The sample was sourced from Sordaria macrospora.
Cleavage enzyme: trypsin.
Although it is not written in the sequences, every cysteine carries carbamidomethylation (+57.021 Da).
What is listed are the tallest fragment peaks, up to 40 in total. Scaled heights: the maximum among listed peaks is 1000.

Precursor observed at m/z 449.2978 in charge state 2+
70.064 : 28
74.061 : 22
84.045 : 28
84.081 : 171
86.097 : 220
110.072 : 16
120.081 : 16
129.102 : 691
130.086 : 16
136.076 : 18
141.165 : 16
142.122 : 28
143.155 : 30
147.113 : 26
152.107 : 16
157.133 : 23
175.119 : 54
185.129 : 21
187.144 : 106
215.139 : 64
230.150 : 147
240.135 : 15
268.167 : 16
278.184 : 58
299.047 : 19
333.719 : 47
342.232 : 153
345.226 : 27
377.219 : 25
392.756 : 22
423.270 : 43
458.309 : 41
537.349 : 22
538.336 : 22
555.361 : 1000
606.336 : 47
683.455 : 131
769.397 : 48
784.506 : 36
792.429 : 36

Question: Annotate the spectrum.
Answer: 175.119 y1 | 345.226 y3 | 458.309 y4 | 555.361 y5 | 278.184 y5++ | 683.455 y6 | 342.232 y6++ | 784.506 y7 | 392.756 y7++ | 215.139 b2 | 538.336 y5-NH3 | 333.719 y6-NH3++ | 187.144 a2 | 230.150 TK internal | 268.167 PLG internal | 70.064 immonium P | 74.061 immonium T | 84.081 immonium K-NH3 | 86.097 immonium L/I

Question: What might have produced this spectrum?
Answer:
#1 LTKPLGLR (prob. 99%)

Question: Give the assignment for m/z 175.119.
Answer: The m/z 175.119 peak is y1, meaning the last residue (R), charge 1+.

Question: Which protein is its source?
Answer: RNA helicase (SMACR_06726, A0A8S8ZT59), residues 451 to 458.

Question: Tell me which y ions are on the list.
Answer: y1, y3, y4, y5, y6 and y7.

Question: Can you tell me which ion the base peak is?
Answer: Ion: y5. m/z: 555.361. Corresponds to the last 5 residues (PLGLR), charge 1+.